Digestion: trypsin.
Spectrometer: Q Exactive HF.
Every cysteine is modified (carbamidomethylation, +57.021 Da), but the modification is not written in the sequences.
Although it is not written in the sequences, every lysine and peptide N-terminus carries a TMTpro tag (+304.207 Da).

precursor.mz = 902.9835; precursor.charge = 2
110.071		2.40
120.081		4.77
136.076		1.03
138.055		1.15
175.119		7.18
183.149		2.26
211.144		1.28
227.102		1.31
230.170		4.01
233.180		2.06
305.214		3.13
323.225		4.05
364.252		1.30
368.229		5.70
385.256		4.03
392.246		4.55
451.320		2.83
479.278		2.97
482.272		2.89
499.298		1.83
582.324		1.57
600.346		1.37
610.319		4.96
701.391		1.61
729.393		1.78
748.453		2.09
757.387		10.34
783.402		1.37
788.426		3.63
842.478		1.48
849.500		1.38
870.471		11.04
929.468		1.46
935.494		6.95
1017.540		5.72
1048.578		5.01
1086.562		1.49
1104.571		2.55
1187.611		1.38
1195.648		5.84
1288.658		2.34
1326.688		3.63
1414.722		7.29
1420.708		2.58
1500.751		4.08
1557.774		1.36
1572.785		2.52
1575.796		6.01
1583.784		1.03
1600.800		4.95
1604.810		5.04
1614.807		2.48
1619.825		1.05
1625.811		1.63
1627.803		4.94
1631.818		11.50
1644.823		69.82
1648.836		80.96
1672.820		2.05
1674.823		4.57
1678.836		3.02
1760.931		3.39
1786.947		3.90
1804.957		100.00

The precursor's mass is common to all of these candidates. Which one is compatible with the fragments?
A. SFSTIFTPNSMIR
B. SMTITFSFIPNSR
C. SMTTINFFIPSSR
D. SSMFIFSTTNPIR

Which one? D, SSMFIFSTTNPIR. For the b and y ions, the match counts are 2 for A, 2 for B, 2 for C and 18 for D.

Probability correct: 99%
Annotation: {"175.12": "y1", "385.26": "y3", "499.30": "y4", "600.35": "y5", "701.39": "y6", "788.43": "y7", "935.49": "y8", "1048.58": "y9", "1195.65": "y10", "1326.69": "y11", "392.25": "b1", "479.28": "b2", "610.32": "b3", "757.39": "b4", "870.47": "b5", "1017.54": "b6", "1104.57": "b7", "1420.71": "b10", "368.23": "y3-NH3", "482.27": "y4-NH3", "1086.56": "b7-H2O", "1187.61": "b8-H2O", "1288.66": "b9-H2O", "364.25": "a1", "582.32": "a3", "729.39": "a4", "842.48": "a5", "1804.96": "precursor", "120.08": "immonium F", "305.21": "intact tag"}